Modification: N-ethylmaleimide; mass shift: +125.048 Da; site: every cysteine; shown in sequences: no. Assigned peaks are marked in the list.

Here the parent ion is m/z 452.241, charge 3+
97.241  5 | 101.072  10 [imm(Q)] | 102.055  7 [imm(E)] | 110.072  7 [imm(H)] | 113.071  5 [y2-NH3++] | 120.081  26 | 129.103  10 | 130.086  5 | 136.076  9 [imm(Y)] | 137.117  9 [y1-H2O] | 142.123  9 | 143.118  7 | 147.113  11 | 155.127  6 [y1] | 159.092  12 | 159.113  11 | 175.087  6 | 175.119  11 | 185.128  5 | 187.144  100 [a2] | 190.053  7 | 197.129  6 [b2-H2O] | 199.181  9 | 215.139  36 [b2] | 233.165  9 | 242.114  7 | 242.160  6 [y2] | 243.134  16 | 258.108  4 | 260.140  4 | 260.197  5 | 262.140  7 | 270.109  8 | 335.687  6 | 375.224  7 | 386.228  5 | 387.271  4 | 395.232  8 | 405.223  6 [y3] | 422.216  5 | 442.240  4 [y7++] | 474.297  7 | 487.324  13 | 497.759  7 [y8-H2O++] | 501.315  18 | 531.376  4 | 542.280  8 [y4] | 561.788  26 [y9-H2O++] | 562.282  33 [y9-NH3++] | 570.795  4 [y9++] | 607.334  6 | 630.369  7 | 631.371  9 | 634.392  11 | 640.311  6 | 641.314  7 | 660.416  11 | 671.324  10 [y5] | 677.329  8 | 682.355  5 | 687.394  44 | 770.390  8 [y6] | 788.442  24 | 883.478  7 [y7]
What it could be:
  TLQELVEHYSK[Label:13C(6)15N(2)] | secure
Formula: C54[13C]6H95N13[15N]2O20; Calculated monoisotopic mass: 1353.7020 Da; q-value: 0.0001; Organism: Drosophila melanogaster; Neutral mass: 1353.701 Da; Stretches of unproven order: T1-L2, Q3-E4

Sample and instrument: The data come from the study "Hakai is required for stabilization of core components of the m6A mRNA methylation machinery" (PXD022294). The analysed material came from Drosophila melanogaster. Experimental condition: strain: S2R+; material: cells; silac mix: Hakai knockdown (heavy) vs lacZ control knockdown (light), forward. Digestion: trypsin. MS2 spectra: HCD, acquired on Q Exactive Plus.